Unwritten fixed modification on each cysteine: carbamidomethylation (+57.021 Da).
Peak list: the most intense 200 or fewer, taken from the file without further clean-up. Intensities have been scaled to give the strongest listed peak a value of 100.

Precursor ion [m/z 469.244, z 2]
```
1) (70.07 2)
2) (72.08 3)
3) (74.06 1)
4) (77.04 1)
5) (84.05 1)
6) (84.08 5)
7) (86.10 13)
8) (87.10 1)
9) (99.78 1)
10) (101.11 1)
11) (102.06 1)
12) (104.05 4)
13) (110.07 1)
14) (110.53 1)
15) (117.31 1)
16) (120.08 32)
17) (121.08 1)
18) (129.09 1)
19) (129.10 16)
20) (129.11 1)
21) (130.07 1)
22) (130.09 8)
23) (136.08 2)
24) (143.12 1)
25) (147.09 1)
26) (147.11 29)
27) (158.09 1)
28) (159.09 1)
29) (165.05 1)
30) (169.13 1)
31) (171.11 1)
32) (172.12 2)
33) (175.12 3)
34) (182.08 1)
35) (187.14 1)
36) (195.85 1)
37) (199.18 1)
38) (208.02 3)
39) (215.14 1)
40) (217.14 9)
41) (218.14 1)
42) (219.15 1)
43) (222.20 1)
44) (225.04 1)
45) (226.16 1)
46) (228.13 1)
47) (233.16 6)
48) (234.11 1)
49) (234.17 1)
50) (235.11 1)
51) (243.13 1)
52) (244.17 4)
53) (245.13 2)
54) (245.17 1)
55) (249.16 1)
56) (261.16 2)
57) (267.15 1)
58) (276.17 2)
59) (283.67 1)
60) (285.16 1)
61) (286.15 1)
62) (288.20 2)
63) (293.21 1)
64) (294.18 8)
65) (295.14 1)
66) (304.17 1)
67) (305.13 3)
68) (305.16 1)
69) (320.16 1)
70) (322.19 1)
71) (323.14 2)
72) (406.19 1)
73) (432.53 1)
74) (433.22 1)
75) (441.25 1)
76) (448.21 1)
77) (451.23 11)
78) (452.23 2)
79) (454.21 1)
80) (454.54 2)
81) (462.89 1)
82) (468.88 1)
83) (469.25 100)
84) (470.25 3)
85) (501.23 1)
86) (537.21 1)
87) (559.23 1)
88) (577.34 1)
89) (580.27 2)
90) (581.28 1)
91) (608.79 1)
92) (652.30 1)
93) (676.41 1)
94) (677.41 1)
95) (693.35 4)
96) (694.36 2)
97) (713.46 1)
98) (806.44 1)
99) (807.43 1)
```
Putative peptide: MLLEEFR (99%)
Modifications: none
Intensity explained: 57%
Backbone bonds with an ion: 6 of 6
Protein: Menorin-like domain-containing protein (PSYICH_LOCUS1178, A0A9P0CGP3)
Protein positions: 233-239
Protein's organism: Psylliodes chrysocephalus
Measured neutral mass: 936.473 Da
Residues the ladder does not order: none
Fragment assignments:
469.25 → parent++
120.08 → imm(F)
86.10 → imm(L/I)
451.23 → y3
217.14 → a2
693.35 → y5
104.05 → imm(M)
175.12 → y1
245.13 → b2
580.27 → y4
694.36 → y5 13C
322.19 → y2
433.22 → y3-H2O
806.44 → y6
158.09 → y1-NH3
121.08 → imm(F) 13C
218.14 → a2 13C
305.16 → y2-NH3
807.43 → y6 13C
87.10 → imm(L/I) 13C
84.05 → imm(E-H2O)
581.28 → y4 13C
102.06 → imm(E)

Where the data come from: Sample from Psylliodes chrysocephalus. The study asks whether the microRNA pathway regulates obligatory summer dormancy (aestivation) in the cabbage stem flea beetle. Female adults fed dsRNA against Dicer-1 and Drosha, or control dsRNA against GFP, were sampled before aestivation (5 days) and during aestivation (15 days), with controls also at 30 days. Whole-body proteomes were compared by label-free quantification. Conditions of this sample: material: whole body, adult females (pool of 4). The protease here was trypsin. The mass spectrometer used was Q Exactive, with HCD as the fragmentation method.